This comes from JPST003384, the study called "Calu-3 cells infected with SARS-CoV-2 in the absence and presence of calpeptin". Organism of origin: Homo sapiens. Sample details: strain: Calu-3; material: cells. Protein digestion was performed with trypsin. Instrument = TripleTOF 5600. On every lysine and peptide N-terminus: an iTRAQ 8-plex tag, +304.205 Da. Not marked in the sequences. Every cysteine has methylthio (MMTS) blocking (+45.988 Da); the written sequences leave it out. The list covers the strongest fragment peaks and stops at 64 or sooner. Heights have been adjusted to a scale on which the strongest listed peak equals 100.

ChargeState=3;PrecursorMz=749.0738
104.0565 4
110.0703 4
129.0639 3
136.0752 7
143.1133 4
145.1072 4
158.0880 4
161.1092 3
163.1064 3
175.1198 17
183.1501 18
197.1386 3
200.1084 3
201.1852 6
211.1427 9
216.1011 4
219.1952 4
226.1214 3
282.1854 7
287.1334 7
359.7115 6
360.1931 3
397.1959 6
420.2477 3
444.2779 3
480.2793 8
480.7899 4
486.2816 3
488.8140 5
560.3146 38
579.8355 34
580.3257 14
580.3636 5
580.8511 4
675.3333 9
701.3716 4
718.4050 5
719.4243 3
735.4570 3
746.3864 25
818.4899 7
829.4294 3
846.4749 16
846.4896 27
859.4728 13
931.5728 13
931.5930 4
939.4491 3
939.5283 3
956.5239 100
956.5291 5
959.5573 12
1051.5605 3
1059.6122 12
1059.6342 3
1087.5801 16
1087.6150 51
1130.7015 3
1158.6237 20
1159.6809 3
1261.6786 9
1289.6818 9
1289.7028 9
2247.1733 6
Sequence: RQEQIQAMPLADSQAVR (very strong)
Modifications: only the fixed ones
Formula: C87[13C]7H161N30[15N]O30S
Theoretical neutral mass: 2244.1952 Da
Error: +2.0 ppm
Share of listed intensity explained: 58%
Bond coverage: 11 of 16
Species: Homo sapiens
Neutral mass: 2244.200 Da
Stretches of unproven order: R1-E3, S13-V16
Fragment ions: y9 at 956.5239; b6 at 1087.6150; y5 at 560.3146; b7^2 at 579.8355; y7 at 746.3864; internal PL-CO at 183.1501; y1 at 175.1198; b4 at 846.4749; y8 at 859.4728; b5 at 959.5573; y6 at 675.3333; internal PL at 211.1427; b8 at 1289.7028; b5^2 at 480.2793; internal SQA at 287.1334; b3^2 at 359.7115; b3 at 718.4050